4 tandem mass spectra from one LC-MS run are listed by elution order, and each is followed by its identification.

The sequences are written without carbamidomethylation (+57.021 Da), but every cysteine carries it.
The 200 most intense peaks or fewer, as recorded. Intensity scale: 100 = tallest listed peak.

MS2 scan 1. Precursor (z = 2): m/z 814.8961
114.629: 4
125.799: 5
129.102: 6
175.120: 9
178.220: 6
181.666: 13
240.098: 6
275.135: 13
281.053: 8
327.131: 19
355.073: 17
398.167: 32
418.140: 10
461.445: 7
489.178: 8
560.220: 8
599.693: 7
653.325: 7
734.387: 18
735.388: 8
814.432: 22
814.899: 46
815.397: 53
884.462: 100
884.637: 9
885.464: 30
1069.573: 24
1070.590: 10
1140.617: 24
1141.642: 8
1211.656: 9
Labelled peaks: 175.120: y1, 240.098: b2-H2O, 418.140: b3, 489.178: b4, 560.220: b5, 814.899: parent^2, 815.397: parent^2 iso1, 884.462: y9, 885.464: y9 iso1, 1069.573: y11, 1140.617: y12, 1211.656: y13
Leading candidate: [Acetyl]-TNCAAGKPSSGPNLGR, strong
Formula: C65H109N23O24S
Bonds covered: 5 of 15

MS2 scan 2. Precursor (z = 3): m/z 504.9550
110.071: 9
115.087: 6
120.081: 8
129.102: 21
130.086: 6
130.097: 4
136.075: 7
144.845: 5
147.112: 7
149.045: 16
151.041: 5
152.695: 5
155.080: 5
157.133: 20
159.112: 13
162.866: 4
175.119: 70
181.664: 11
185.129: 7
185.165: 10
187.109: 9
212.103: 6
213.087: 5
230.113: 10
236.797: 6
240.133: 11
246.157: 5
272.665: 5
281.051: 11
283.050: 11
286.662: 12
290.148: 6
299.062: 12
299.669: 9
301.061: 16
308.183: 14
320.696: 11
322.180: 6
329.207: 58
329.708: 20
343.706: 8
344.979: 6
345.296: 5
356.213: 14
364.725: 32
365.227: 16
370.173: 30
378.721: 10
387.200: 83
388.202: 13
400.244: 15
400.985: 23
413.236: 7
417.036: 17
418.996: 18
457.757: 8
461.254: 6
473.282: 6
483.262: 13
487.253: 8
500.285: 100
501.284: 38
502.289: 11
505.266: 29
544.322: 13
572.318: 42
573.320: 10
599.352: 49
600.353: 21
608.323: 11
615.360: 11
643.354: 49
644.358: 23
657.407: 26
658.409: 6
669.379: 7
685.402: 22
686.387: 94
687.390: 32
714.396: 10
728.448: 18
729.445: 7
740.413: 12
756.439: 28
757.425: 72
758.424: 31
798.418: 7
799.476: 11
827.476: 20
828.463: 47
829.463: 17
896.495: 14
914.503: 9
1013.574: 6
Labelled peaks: 157.133: AL-CO internal, 159.112: SV-CO internal, 175.119: y1, 185.129: AL internal, 187.109: SV internal, 212.103: AAS-H2O internal, 213.087: PD internal, 230.113: AAS internal, 286.662: b5^2, 290.148: y2, 370.173: y3-NH3, 378.721: b7^2, 387.200: y3, 388.202: y3 iso1, 457.757: b9^2, 500.285: y4, 501.284: y4 iso1, 502.289: y4 iso2, 544.322: a5, 572.318: b5, 573.320: b5 iso1, 599.352: y5, 600.353: y5 iso1, 657.407: a6, 658.409: a6 iso1, 685.402: b6, 686.387: y6, 687.390: y6 iso1, 728.448: a7, 729.445: a7 iso1, 756.439: b7, 757.425: y7, 758.424: y7 iso1, 799.476: a8, 827.476: b8, 828.463: y8, 829.463: y8 iso1, 896.495: b9-H2O, 914.503: b9, 1013.574: b10
Leading candidate: RKSEALAASVLPDR, very strong
Formula: C64H113N21O21
Bonds covered: 9 of 13

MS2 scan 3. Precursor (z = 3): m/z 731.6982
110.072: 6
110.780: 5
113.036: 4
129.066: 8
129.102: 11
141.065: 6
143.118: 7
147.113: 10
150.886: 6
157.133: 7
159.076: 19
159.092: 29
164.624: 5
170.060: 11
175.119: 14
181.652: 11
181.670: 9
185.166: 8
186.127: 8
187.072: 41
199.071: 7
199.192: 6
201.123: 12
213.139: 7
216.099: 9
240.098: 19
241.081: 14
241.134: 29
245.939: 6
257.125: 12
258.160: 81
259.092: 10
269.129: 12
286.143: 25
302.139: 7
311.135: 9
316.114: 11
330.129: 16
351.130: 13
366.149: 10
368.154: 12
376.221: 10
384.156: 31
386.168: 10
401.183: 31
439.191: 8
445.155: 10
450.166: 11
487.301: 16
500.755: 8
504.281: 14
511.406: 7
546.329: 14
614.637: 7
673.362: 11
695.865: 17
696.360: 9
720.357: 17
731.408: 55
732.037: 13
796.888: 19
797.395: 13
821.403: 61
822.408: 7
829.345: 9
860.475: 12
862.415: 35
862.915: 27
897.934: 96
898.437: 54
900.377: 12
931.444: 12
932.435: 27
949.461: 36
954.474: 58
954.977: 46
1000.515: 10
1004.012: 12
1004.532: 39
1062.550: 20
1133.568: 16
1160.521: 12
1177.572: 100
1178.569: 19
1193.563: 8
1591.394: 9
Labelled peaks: 110.072: immonium H, 159.076: a2, 175.119: y1, 187.072: b2, 286.143: b3, 316.114: EAD internal, 487.301: y5, 500.755: y10^2, 673.362: y7, 695.865: y13^2, 696.360: y13^2 iso1, 796.888: y15^2, 797.395: y15^2 iso1, 862.415: y16^2, 862.915: y16^2 iso1, 897.934: y17^2, 898.437: y17^2 iso1, 954.474: y18^2, 954.977: y18^2 iso1, 1000.515: y10, 1004.012: y19^2, 1193.563: b11
Leading candidate: DAVIAMSDRPHPTEADVAAAR, very strong
Formula: C91H149N29O32S
Bonds covered: 10 of 20

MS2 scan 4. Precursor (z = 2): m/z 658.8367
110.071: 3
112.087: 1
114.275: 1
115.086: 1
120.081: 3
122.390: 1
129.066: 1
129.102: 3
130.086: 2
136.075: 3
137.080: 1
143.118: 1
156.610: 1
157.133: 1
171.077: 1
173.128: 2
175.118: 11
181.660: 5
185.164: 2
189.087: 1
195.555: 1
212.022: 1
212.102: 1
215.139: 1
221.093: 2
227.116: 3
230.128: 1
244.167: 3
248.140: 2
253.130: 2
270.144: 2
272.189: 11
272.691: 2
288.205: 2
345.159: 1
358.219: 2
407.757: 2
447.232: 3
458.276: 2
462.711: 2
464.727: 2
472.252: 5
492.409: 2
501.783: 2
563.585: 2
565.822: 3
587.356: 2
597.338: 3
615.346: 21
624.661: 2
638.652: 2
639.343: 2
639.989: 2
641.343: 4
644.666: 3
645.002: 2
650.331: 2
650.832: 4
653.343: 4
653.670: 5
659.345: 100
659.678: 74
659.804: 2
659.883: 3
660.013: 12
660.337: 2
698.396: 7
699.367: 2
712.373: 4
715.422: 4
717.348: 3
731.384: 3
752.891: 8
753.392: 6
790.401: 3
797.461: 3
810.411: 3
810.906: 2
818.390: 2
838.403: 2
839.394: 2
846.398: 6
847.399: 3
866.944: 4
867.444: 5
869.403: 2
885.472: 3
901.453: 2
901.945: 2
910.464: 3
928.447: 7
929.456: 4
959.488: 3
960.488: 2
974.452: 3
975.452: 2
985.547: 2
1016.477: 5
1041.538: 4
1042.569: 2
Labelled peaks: 110.071: immonium H, 112.087: immonium R-NH3, 120.081: immonium F, 175.118: y1, 248.140: a2, 288.205: y2, 464.727: y8^2, 472.252: b4-H2O, 641.343: y5, 712.373: y6, 928.447: y8, 929.456: y8 iso1, 1041.538: y9
Leading candidate: QFITDASHELR, strong
Formula: C57H89N17O19
Bonds covered: 6 of 10

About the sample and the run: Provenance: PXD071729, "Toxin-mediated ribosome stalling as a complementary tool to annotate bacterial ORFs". Sampled organism(s): Mycobacterium tuberculosis H37Rv. Enzyme used for proteolysis: trypsin. Mass spectrometer: Orbitrap Eclipse.